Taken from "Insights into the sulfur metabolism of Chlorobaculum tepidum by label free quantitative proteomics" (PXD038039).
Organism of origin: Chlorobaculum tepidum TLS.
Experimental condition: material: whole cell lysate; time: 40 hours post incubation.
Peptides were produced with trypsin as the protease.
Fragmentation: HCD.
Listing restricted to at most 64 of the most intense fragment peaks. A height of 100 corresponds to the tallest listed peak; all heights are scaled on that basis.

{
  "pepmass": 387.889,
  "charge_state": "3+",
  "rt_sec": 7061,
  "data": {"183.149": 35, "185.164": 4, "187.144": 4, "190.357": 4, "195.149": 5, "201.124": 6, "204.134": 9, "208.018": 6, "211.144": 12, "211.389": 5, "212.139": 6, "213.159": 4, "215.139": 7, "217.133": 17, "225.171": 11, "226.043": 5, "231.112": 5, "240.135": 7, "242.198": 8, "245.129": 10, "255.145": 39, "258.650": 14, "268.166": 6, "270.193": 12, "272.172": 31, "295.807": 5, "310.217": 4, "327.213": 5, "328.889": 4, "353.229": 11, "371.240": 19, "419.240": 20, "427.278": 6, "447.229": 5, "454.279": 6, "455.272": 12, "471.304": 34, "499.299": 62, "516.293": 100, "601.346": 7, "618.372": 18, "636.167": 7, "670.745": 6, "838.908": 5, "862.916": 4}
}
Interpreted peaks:
272.172	y2
419.240	y3
516.293	y4
258.650	y4^2+
270.193	b2
371.240	b3
499.299	b4
255.145	y2-NH3
353.229	b3-H2O
242.198	a2
471.304	a4
187.144	internal IT-CO
215.139	internal IT
217.133	internal FP-CO
245.129	internal FP
Rank 1: RITQFPFPR - 99%
Mods: none; Formula: C55H84N16O12; Monoisotopic mass: 1160.6455 Da; Share of listed intensity explained: 63%; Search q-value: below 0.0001; Protein match: Aspartate--tRNA(Asp/Asn) ligase (aspS, Q8KCT7)